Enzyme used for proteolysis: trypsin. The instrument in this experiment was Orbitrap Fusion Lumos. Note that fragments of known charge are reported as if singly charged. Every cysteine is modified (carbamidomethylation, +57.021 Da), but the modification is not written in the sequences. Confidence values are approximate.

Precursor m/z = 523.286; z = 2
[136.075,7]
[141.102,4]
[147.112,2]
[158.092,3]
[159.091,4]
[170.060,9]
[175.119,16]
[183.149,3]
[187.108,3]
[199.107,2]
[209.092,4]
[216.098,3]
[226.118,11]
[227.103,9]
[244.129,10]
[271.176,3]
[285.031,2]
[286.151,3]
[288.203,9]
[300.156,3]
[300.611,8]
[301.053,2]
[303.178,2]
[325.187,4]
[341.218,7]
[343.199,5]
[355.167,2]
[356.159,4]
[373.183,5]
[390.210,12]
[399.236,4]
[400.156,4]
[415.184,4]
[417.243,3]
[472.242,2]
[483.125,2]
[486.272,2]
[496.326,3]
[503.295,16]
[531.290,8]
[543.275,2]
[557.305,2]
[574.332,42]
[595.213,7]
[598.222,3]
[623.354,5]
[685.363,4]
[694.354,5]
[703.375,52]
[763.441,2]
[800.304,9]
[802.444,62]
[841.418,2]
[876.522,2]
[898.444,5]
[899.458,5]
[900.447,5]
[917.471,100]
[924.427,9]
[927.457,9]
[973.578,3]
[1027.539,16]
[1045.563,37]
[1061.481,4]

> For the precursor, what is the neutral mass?
Computed: 1044.557 Da. Method: (m/z − 1.00728) × 2.

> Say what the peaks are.
158.09 y1-17 | 175.12 y1 | 216.10 internal-SQ | 226.12 b2-18 | 227.10 b2-17 | 244.13 b2 | 286.15 y2-17 | 300.16 internal-VEA | 303.18 y2 | 325.19 b3-18 | 343.20 b3 | 373.18 y3-17 | 390.21 y3 | 415.18 internal-DVEA | 472.24 b4 | 486.27 y4-17 | 503.30 y4 | 543.28 b5 | 557.31 y5-17 | 574.33 y5 | 685.36 y6-18 | 703.38 y6 | 802.44 y7 | 899.46 y8-18 | 900.45 y8-17 | 917.47 y8 | 1045.56 precursor

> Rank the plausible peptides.
  KDVEALSQR: near certain